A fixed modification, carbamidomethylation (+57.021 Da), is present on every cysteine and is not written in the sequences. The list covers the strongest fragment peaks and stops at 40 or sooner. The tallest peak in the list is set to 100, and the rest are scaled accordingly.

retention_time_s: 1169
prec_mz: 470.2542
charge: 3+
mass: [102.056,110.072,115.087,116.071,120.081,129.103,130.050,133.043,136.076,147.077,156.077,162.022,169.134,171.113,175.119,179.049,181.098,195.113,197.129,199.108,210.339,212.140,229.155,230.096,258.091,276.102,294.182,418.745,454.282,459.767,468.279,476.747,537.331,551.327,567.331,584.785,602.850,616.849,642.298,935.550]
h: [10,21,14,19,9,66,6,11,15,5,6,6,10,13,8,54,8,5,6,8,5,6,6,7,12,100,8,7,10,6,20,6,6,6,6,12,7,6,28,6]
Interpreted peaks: y2 276.102 | b2++ 129.103 | y1 179.049 | b8++ 468.279 | internal-PT-CO 171.113 | y2-H2O 258.091 | immonium C(cam) 133.043 | internal-PV-CO 169.134 | internal-PT 199.108 | internal-PPV 294.182 | internal-PT-H2O 181.098 | b7++ 418.745 | b8 935.550 | internal-PV 197.129 | b10++ 567.331 | b8-NH3++ 459.767 | internal-PP 195.113
Interpretation: KKKPCPPVPTPC (highly likely)
PTMs: only the fixed ones
Mass error: +2.9 ppm
Intensity explained: 61%
Bond coverage: 5 of 11
Residues whose order the peaks leave open: K3-P7, P9-T10

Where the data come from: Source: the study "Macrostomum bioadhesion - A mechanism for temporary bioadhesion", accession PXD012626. The specimen is from Macrostomum lignano. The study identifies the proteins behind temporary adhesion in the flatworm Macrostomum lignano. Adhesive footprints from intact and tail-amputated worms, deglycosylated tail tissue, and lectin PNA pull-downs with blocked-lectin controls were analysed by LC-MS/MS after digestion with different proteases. The enzyme used for digestion was Lys-N. Fragment spectra were generated by HCD and measured on Q Exactive.